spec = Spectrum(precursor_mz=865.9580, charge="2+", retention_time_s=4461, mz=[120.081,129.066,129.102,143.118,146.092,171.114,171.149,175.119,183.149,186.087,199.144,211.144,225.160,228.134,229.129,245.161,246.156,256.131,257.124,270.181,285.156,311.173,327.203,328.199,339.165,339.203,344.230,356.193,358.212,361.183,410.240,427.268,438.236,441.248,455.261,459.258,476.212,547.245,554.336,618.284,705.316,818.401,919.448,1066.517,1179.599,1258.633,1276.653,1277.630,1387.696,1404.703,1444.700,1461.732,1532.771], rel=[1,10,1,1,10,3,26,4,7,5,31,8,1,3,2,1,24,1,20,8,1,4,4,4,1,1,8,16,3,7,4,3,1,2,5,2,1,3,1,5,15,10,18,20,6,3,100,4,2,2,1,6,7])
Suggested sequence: VVAGQPLFTLSAADDAR, probability 99%
Formula: C76H123N21O25 | Error: +0.9 ppm | Bonds covered: 15 of 16 | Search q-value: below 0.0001 | Observed mass: 1729.901 Da | Stretches of unproven order: none
Peak assignments: imm F at 120.081, internal-AG at 129.066, internal-VA-CO at 143.118, internal-VA at 171.114, a2 at 171.149, y1 at 175.119, internal-PL-CO at 183.149, internal-GQ at 186.087, b2 at 199.144, internal-PL at 211.144, internal-VAG at 228.134, y2-NH3 at 229.129, y2 at 246.156, internal-AGQ at 257.124, b3 at 270.181, b4 at 327.203, internal-QPL at 339.203, internal-VAGQ at 356.193, internal-PLF at 358.212, y3 at 361.183, a5 at 427.268, b5-NH3 at 438.236, b5 at 455.261, internal-PLFT at 459.258, y4 at 476.212, y5 at 547.245, y6 at 618.284, y7 at 705.316, y8 at 818.401, y9 at 919.448, y10 at 1066.517, y11 at 1179.599, y12-H2O at 1258.633, y12 at 1276.653, y13-NH3 at 1387.696, y13 at 1404.703, y14-NH3 at 1444.700, y14 at 1461.732, y15 at 1532.771

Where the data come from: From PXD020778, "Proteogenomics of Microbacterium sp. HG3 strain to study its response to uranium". The sample was obtained from Microbacterium sp. The sample: strain: HG3. The peptides come from proteins digested with trypsin. Spectrometer: Q Exactive HF.